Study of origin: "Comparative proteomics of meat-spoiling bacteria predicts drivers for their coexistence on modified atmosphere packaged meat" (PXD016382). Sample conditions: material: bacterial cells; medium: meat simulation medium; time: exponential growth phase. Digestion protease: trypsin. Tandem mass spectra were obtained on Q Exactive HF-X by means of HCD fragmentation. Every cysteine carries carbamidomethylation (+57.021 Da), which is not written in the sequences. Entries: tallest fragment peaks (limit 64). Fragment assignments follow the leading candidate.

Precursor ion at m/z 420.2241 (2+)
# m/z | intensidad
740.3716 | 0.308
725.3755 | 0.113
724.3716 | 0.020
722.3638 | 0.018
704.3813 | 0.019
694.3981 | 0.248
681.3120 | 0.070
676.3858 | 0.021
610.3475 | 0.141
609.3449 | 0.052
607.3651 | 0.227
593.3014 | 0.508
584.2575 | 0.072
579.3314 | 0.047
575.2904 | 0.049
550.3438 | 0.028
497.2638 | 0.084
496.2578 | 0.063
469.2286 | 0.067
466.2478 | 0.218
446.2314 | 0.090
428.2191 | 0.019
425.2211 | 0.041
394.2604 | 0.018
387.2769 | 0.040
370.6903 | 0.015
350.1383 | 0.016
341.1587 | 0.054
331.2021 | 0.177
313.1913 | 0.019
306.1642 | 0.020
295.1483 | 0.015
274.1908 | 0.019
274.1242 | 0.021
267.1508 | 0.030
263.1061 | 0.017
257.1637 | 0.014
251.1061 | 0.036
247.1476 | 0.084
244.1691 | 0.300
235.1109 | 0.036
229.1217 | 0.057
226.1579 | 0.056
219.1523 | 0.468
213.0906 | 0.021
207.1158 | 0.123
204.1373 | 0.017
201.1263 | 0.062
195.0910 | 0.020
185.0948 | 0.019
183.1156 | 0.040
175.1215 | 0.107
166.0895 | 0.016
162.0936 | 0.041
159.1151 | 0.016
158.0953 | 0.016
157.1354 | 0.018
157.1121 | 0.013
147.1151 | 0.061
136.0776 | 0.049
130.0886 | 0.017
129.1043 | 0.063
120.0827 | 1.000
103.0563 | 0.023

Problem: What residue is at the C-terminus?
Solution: That is lysine (K).

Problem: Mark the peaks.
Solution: 147.1151 y1 +K, 244.1691 y2 +P, 331.2021 y3 +S, 446.2314 y4 +D, 593.3014 y5 +F, 740.3716 y6 +F, 370.6903 y6++, 247.1476 b2 +VF, 129.1043 y1-H2O, 130.0886 y1-NH3, 226.1579 y2-H2O, 313.1913 y3-H2O, 428.2191 y4-H2O, 575.2904 y5-H2O, 722.3638 y6-H2O, 219.1523 a2, 185.0948 SP internal, 235.1109 FD-CO internal, 263.1061 FD internal, 267.1508 FF-CO internal, 295.1483 FF internal, 350.1383 FDS internal, 120.0827 immonium F

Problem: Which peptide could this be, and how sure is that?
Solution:
- VFFDSPK, probability 99%
Probable co-eluting peptide: RPPDLPDYMR, 3+, precursor 420.55. Ions: 175.1215 y1, 306.1642 y2, 466.2478 b4, 469.2286 y3, 579.3314 b5, 584.2575 y4, 676.3858 b6, 681.3120 y5